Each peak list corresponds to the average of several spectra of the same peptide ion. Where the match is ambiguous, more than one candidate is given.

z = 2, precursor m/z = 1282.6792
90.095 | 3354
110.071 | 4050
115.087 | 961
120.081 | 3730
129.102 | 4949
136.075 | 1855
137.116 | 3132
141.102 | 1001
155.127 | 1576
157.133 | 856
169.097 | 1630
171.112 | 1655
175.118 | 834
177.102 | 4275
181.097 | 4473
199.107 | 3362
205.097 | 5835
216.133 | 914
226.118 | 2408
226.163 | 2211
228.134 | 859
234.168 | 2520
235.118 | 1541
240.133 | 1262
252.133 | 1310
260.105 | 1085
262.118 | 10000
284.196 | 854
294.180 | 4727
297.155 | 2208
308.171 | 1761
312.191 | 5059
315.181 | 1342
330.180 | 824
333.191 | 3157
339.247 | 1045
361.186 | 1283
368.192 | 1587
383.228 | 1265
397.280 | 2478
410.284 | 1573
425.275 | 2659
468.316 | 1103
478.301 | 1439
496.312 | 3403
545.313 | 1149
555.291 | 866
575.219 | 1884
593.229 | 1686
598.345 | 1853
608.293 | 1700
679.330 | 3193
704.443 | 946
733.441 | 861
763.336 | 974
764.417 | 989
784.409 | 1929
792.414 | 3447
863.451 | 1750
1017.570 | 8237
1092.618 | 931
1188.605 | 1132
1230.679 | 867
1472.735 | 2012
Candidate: GFGVPTLIAVHPENDPK(+8)GEGMAIAK(+8) (very likely)
From protein: Ketol-acid reductoisomerase (NADP(+)) (ilvC, P05793); Position in protein: 168-192; Organism: Escherichia coli; Stretches of unproven order: G1-F2, P5-H11, P12-D15, P16-K17, G18-E19, G20-M21
Peak labels:
mz,ion
155.127,y1
226.163,y2
339.247,y3
410.284,y4
598.345,y6
784.409,y8
1017.570,y10
1472.735,y14
205.097,b2
262.118,b3
361.186,b4
1092.618,b11
137.116,y1-18
177.102,a2
333.191,a4
260.105,internal GMA
284.196,internal IAV
294.180,internal PTL-18
308.171,internal AVH
312.191,internal PTL
397.280,internal LIAV
425.275,internal PTLI
496.312,internal PTLIA
608.293,internal PK(+8)GEGM
110.071,imm(H)
120.081,imm(F)

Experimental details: The material is from Escherichia coli. Tandem mass spectra were obtained by HCD.